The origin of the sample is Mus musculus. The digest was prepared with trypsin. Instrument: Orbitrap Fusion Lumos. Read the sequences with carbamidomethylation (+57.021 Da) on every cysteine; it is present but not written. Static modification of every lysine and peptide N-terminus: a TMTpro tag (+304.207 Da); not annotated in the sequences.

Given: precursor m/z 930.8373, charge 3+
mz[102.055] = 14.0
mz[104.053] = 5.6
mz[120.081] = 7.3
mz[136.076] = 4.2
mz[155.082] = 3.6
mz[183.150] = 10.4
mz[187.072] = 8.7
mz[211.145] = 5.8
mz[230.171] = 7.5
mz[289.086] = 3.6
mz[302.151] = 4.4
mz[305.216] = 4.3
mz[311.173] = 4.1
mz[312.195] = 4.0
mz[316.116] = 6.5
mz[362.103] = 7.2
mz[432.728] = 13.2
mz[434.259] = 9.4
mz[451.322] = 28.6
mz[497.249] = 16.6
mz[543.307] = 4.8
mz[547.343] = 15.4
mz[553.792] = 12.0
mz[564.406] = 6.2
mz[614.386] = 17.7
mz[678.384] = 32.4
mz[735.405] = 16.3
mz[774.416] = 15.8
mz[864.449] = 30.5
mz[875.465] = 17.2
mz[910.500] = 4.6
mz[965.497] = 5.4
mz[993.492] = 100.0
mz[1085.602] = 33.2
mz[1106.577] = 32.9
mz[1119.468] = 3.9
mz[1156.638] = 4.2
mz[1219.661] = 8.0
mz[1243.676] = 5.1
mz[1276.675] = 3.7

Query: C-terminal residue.
Lysine, symbol K.

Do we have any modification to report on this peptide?
No.

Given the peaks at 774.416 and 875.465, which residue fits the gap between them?
Measured gap 101.049 versus residue mass 101.048: a match to threonine (T).

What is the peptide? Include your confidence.
ELMGEEILGASLSAPLTCYK
Reliability: near certain
Also possible: -

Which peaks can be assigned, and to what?
993.492 [b6], 1085.602 [y6], 1106.577 [b7], 678.384 [b3], 864.449 [b5], 451.322 [y1], 614.386 [y2], 875.465 [y4], 735.405 [b4], 774.416 [y3], 547.343 [b2], 102.055 [E immonium], 183.150 [int PL-CO], 434.259 [b1], 187.072 [int GE], 1219.661 [b8], 316.116 [int GEE], 211.145 [int PL], 104.053 [M immonium], 965.497 [a6], 1243.676 [y8], 543.307 [y6^2], 305.216 [whole tag], 136.076 [Y immonium], 1156.638 [y7], 312.195 [int PLT], 1276.675 [b9]

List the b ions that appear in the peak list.
b1, b2, b3, b4, b5, b6, b7, b8 and b9.